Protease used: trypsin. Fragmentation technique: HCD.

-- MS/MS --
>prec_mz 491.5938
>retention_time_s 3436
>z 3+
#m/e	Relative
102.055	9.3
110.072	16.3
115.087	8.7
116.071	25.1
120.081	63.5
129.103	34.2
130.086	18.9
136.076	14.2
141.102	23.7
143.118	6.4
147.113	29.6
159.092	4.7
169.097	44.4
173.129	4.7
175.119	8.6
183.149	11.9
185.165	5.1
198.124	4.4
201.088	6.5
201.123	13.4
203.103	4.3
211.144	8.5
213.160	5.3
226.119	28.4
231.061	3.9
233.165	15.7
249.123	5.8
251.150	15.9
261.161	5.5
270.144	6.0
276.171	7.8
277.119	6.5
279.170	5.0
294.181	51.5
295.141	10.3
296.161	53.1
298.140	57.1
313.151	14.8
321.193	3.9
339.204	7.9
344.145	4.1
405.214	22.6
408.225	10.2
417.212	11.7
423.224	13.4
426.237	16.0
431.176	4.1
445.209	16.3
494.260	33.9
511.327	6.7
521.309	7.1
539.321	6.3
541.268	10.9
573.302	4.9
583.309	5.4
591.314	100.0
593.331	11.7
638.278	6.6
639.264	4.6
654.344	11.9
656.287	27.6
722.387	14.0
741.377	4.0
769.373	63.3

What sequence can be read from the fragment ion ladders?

Neutral mass 1471.760 Da (precursor m/z 491.5938, 3+).

With water plus a proton (19.018) as the starting point, the y ladder from the C-terminus reads:
y1 147.113: +128.095 = K
y2 294.181: +147.068 = F
y3 423.224: +129.043 = E
y4 494.260: +71.036 = A
y5 591.314: +97.054 = P
Step from the final y ion to the whole peptide (MH+): 881.45 = a stretch that the mass alone does not identify

Series: b; read from: N-terminus; start: a proton (1.007):
b2 211.144: +210.137 = a gap that could be L/I + P
b3 339.204: +128.060 = Q
b4 426.237: +87.033 = S
b5 539.321: +113.084 = L/I
b6 654.344: +115.023 = D
b7 769.373: +115.029 = D

Given the precursor mass, the b ion at 769.373 and the y ion at 591.314 break bonds that are 113.09 apart: L/I

The steps fix {210.137}QSLDDLPAEFK, where a mass stands for residues that they leave open. Mass does not tell L from I, so L stands for either.

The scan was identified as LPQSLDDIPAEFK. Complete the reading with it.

210.137 Da is LP, whose residues add up to 210.137.
The peptide's calculated mass is 1471.756 Da.

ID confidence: firm
Fragment ions:
591.314	y(5)
120.081	immonium F
769.373	b(7)
298.140	internal PAE
296.161	y(5)++
294.181	y(2)
169.097	internal PA
129.103	y(1)-H2O
494.260	y(4)
147.113	y(1)
226.119	internal PQ
656.287	internal PQSLDD
141.102	internal PA-CO
405.214	y(3)-H2O
130.086	y(1)-NH3
445.209	internal PAEF
426.237	b(4)
313.151	internal PQS
201.123	internal SL
423.224	y(3)
183.149	a(2)
654.344	b(6)
295.141	internal PQS-H2O
408.225	b(4)-H2O
102.055	immonium E
211.144	b(2)
339.204	b(3)
276.171	y(2)-H2O
521.309	b(5)-H2O
511.327	a(5)
277.119	internal EF
201.088	internal AE
539.321	b(5)
249.123	internal EF-CO
573.302	y(5)-H2O
173.129	internal SL-CO
198.124	internal PQ-CO
344.145	internal LDD
431.176	internal SLDD
741.377	a(7)
231.061	internal DD
321.193	b(3)-H2O